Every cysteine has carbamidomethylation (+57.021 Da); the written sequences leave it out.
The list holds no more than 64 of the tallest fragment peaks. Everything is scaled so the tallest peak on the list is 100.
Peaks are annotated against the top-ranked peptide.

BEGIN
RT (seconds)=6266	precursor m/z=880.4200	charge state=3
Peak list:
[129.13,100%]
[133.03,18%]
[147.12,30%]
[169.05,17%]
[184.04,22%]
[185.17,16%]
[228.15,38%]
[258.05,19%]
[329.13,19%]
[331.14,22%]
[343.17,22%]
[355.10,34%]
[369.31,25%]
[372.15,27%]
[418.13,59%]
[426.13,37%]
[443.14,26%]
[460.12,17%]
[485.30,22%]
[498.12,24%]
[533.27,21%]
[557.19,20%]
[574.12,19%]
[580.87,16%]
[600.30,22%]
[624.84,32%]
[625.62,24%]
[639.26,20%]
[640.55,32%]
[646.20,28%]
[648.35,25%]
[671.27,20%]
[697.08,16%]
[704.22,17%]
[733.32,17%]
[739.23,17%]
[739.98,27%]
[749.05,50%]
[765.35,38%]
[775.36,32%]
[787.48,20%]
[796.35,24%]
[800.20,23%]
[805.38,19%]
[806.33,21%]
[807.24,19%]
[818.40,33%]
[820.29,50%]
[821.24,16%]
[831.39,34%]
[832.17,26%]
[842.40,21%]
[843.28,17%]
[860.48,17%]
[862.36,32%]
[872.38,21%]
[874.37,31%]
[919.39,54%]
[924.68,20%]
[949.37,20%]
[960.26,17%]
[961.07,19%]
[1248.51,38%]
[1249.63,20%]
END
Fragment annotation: 129.13: y1-H2O+; 147.12: y1+; 184.04: a2+; 331.14: y3+; 355.10: b3-NH3+; 372.15: b3+; 418.13: y4+; 426.13: b4-NH3+; 443.14: b4+; 533.27: y5+; 557.19: b5-NH3+; 574.12: b5+; 624.84: y12++; 640.55: y19+++; 646.20: y6+; 704.22: b6-NH3+; 733.32: y21+++; 862.36: b8-NH3+ or y8-H2O+; 874.37: precursor-H2O+++; 919.39: b9-NH3+; 924.68: y18++; 960.26: y19++; 1248.51: y12+; 1249.63: y12+ isotope
Candidate peptides: {"NPCAMFASGEVKVPVGDSFLDSPSK": "high, 99%"}
Bond coverage: 11 of 24; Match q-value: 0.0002; Source protein: Supervillin (Svil, Q8K4L3); Residues: 1056-1080; Taxon: Mus musculus; Neutral mass: 2638.238 Da; Stretches of unproven order: N1-C3, S8-V13, P14-F19, P23-S24

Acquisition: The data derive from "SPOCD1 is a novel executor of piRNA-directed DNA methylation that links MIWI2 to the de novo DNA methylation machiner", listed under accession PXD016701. The sample originates from Mus musculus. Recorded for this sample: material: foetal testis; time: embryonic day 16.5; genotype: Spocd1 HA-tagged (Spocd1HA/+); treatment: benzonase; extract: anti-HA immunoprecipitation. The sample was digested using trypsin. The peptide ions were fragmented by HCD; the mass spectrometer was Orbitrap Fusion Lumos. Fragments were measured at unit resolution, so match them within 0.5 m/z.